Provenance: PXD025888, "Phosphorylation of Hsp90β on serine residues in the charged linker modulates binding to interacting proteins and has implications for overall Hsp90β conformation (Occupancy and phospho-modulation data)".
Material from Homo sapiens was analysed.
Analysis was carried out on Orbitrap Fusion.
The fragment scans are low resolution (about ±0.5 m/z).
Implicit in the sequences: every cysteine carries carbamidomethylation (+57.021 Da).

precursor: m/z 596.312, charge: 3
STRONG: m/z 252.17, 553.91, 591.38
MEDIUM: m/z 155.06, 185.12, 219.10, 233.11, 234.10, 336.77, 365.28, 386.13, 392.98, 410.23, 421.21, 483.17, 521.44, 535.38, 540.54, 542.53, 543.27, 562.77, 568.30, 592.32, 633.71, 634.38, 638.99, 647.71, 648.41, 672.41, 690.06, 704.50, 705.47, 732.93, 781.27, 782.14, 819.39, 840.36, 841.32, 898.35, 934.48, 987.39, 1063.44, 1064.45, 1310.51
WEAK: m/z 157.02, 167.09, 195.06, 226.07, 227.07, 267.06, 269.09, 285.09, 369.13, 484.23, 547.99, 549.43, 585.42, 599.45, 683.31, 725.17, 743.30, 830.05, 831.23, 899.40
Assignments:
mz,ion
155.06,y1 +K[Label:13C(6)15N(2)]
252.17,y2 +P
365.28,y3 +L
535.38,y5 +GL
672.41,y6 +H
336.77,y6^2+
819.39,y7 +F
934.48,y8 +D
1063.44,y9 +E
732.93,y13^2+
781.27,y14^2+ +P
830.05,y15^2+ +P
553.91,y15^3+
226.07,b3 +GAP
410.23,b5 +PS
234.10,y2-H2O
549.43,b11-H2O^2+
1064.45,y9 iso1
Best hit: GAPPSSNIEDFHGLLPK[Label:13C(6)15N(2)]
Reliability: 99%
Mods: a heavy SILAC label on K17; Molecular formula: C74[13C]6H123N19[15N]2O25; Theoretical neutral mass: 1785.9141 Da; Intensity explained: 37%; Cleavages seen: 12 of 16; Source protein: Matrin-3 (MATR3, P43243); Species: Homo sapiens; Neutral mass: 1785.914 Da; Order not shown by the fragments: G1-A2, S6-I8, G13-L14